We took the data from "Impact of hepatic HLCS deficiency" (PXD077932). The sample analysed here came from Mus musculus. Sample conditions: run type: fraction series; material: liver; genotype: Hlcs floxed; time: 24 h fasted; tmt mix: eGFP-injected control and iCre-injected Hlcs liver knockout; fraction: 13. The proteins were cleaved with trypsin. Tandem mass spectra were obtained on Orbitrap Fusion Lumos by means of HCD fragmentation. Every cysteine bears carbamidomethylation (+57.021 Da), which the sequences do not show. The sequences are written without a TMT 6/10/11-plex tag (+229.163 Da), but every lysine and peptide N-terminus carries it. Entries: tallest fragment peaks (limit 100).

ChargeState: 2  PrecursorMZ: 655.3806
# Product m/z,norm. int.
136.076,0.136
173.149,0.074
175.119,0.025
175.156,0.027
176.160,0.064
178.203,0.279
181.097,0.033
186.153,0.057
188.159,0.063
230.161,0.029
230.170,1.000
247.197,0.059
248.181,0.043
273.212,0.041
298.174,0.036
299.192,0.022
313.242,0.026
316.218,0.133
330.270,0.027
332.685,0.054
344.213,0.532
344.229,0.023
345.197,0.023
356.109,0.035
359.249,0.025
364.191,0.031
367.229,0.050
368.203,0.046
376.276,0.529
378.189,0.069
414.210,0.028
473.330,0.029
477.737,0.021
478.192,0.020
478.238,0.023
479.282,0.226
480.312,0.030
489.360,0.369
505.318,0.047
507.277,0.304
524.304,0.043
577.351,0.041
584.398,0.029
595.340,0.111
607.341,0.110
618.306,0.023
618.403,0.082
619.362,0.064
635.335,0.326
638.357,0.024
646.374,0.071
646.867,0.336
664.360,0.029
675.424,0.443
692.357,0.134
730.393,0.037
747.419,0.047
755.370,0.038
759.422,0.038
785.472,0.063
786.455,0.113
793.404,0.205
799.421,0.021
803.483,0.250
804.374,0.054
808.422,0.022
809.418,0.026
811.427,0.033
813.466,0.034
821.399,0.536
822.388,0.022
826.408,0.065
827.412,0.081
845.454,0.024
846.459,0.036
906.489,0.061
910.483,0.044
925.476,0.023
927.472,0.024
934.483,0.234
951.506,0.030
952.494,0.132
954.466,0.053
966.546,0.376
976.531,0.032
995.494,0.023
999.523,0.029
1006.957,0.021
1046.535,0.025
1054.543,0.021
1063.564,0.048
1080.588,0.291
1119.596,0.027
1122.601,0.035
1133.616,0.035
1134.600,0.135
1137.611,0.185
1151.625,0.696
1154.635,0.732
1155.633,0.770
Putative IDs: {"NYQGELK": "99%"}
Formula: C53[13C]8H98N12[15N]2O17 | Error: +1.8 ppm | Explained intensity: 54% | Backbone bonds with an ion: 6 of 6 | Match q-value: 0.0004 | Measured neutral mass: 1308.747 Da | Order not fixed by the main ion series: none
Explained peaks:
m/z 136.08: Imm-Y
m/z 230.17: cleaved tag
m/z 316.22: a1
m/z 344.21: b1
m/z 359.25: y1-NH3
m/z 376.28: y1
m/z 478.19: int(YQGE)
m/z 479.28: a2
m/z 489.36: y2
m/z 507.28: b2
m/z 607.34: a3
m/z 618.31: b3-NH3
m/z 618.40: y3
m/z 635.34: b3
m/z 646.37: p-H2O 2+
m/z 646.87: p-NH3 2+
m/z 664.36: a4
m/z 675.42: y4
m/z 692.36: b4
m/z 785.47: y5-H2O
m/z 786.46: y5-NH3
m/z 793.40: a5
m/z 803.48: y5
m/z 804.37: b5-NH3
m/z 821.40: b5
m/z 906.49: a6
m/z 934.48: b6
m/z 966.55: y6